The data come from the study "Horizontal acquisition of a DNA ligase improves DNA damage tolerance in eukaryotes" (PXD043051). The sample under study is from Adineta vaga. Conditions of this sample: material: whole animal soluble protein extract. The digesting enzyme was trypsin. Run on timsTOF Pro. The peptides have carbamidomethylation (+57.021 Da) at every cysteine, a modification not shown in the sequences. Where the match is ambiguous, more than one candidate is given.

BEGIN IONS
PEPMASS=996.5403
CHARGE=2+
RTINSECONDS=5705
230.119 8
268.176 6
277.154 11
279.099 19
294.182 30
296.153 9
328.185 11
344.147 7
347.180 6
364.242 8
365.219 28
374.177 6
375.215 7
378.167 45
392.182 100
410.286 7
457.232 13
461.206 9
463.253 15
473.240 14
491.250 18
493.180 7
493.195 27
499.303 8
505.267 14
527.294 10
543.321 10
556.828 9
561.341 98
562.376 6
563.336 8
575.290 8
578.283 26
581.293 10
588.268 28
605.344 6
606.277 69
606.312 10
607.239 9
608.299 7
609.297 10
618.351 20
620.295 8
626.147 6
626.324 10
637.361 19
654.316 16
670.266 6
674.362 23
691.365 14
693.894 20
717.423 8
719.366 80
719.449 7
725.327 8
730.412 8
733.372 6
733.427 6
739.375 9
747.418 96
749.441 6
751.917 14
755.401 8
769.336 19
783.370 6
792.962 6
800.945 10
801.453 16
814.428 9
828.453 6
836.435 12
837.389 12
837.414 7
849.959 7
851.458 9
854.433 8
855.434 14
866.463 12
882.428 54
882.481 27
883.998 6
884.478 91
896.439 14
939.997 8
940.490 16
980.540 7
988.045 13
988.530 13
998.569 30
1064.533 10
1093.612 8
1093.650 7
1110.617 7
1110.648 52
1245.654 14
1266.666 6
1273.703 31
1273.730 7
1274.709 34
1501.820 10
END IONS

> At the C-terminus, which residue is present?
K, lysine.

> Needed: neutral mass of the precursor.
Applying (m/z − 1.00728) × 2 yields 1991.066 Da.

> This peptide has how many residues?
Residue count: 16.

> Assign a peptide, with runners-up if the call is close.
  LDYVDLYLIHWPVAFK	near certain

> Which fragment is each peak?
277.154: y2-NH3+
279.099: int(DY)
294.182: y2+
328.185: int(VDL)
365.219: y3+
374.177: b3-H2O+
378.167: int(DYV)
392.182: b3+
463.253: a4+
473.240: b4-H2O+
491.250: b4+
493.195: int(DYVD)
505.267: int(DLYL)
561.341: y5+
578.283: a5+
588.268: b5-H2O+
606.277: b5+
637.361: y10++
691.365: a6+
693.894: y11++
719.366: b6+
747.418: y6+
800.945: y13++
801.453: y13++ M+1
814.428: b13++
849.959: b14++
854.433: a7+
882.428: b7+
882.481: y14++
884.478: y7+
939.997: y15++
940.490: y15++ M+1
980.540: y8-NH3+
1093.612: y9-NH3+
1110.648: y9+
1245.654: b10+
1273.703: y10+
1274.709: y10+ M+1
1501.820: y12+

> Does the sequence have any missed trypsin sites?
It has none.

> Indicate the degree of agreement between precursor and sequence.
Error in ppm: +5.2 (calculated m/z 996.5351).